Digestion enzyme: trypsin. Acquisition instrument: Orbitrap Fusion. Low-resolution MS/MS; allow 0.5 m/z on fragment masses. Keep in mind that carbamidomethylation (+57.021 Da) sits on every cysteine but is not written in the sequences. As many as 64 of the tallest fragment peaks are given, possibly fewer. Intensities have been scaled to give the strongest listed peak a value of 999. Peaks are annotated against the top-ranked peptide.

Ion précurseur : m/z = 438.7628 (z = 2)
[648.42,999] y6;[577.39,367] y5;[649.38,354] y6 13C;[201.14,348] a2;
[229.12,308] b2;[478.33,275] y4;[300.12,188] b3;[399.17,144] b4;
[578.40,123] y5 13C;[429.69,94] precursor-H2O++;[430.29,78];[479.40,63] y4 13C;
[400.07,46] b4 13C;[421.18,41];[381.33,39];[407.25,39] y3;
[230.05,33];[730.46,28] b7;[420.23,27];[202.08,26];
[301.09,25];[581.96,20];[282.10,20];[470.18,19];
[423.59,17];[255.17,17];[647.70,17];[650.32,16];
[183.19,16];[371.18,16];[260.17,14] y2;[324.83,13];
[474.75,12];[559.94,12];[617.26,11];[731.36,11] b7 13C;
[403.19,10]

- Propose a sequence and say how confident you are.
  DLAVAFLK [0.99]

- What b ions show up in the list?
  b2, b3, b4 and b7.